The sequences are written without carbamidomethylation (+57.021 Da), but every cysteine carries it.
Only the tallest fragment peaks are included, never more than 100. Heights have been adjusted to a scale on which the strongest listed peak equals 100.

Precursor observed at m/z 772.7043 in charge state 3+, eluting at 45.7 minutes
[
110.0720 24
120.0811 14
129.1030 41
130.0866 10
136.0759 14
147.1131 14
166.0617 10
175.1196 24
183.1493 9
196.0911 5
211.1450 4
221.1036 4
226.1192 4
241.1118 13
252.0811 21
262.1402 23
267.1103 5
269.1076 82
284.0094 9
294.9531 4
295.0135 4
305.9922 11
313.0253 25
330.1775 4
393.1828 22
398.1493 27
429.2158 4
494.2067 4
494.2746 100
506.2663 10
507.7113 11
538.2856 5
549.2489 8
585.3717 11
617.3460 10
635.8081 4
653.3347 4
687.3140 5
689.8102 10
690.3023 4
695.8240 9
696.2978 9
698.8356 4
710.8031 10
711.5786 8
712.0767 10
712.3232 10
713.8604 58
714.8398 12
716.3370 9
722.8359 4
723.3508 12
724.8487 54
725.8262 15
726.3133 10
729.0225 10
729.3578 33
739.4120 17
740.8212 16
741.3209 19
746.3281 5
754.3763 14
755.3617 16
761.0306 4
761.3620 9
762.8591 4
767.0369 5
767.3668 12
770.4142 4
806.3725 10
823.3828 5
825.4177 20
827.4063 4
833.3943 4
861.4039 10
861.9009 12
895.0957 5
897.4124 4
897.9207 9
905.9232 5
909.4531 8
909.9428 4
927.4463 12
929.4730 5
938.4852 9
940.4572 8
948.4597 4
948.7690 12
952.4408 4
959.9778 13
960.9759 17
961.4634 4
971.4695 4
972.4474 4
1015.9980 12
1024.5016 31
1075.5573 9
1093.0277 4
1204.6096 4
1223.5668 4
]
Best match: MHETSQYHVQHLATFIMDK
ID confidence: 99%
Mods: none
Error: +3.6 ppm
Bonds covered: 14 of 18
From protein: Epidermal growth factor receptor kinase substrate 8-like protein 2 (EPS8L2, Q9H6S3)
Measured neutral mass: 2315.091 Da
Residues whose order the peaks leave open: S5-H8, V9-Q10
Ion assignments: y1 +K = 147.11; y2 +D = 262.14; y3 +M = 393.18; y4 +I = 506.27; y5 +F = 653.33; y6 +T = 754.38; y7 +A = 825.42; y9 +HL = 1075.56; y9(2+) = 538.29; y15(2+) = 909.45; y16(2+) +T = 959.98; y17(2+) +E = 1024.50; y18(2+) +H = 1093.03; y18(3+) = 729.02; b2 +MH = 269.11; b3 +E = 398.15; b8(2+) = 507.71; b11(2+) +VQH = 689.81; b15(2+) = 905.92; y1-18 = 129.10; y1-17 = 130.09; y17-17(2+) = 1016.00; b14-18(2+) = 823.38; b15-17(2+) = 897.41; a2 = 241.11; precursor-17(3+) = 767.04; H immonium = 110.07; F immonium = 120.08; Y immonium = 136.08

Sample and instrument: Sampled organism(s): Homo sapiens. For these spectra the fragmentation method was HCD.